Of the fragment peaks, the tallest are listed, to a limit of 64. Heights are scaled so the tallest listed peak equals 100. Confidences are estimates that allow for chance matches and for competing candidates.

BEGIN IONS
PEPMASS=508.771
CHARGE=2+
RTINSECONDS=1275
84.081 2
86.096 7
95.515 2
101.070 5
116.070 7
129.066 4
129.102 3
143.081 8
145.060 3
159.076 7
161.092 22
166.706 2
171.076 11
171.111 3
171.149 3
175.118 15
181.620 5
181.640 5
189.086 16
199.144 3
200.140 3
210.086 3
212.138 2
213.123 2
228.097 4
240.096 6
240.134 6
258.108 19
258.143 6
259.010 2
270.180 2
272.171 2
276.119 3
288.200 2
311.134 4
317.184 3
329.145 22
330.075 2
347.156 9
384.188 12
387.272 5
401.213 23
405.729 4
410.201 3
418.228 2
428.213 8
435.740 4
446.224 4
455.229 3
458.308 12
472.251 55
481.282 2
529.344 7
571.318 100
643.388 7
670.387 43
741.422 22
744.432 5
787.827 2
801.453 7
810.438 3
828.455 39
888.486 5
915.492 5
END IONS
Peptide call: TSSAVVAPER
Estimated confidence: very strong
Also possible: nothing close
Modifications: none
Elemental formula: C42H73N13O16
Explained intensity: 76%
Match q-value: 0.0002
Source protein: Large ribosomal subunit protein uL15c (RPL15, P25873)
Species: Arabidopsis thaliana
Specificity: one end was not made by the enzyme
Residues whose order the peaks leave open: P8-E9
Explained peaks: 159.076 internal-SA | 161.092 a(2) | 171.076 b(2)-H2O | 171.111 internal-AV | 171.149 internal-VV-CO | 175.118 y(1) | 189.086 b(2) | 199.144 internal-VV | 240.134 internal-SAV-H2O | 258.108 b(3)-H2O | 258.143 internal-SAV | 270.180 internal-AVV | 276.119 b(3) | 329.145 b(4)-H2O | 347.156 b(4) | 384.188 y(3)-NH3 | 401.213 y(3) | 405.729 y(8)-H2O++ | 418.228 a(5) | 428.213 b(5)-H2O | 446.224 b(5) | 455.229 y(4)-NH3 | 472.251 y(4) | 571.318 y(5) | 670.387 y(6) | 741.422 y(7) | 810.438 y(8)-H2O | 828.455 y(8) | 915.492 y(9)

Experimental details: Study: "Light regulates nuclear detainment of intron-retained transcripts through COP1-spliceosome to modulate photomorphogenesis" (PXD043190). Biological source: Arabidopsis thaliana. Sample conditions: genotype: DCS2 overexpression (YFP tag); treatment: immunoprecipitation bait DCS2 (YFP tag). enzyme=trypsin. Mass spectrometer: Orbitrap Fusion. Fragmentation method: HCD.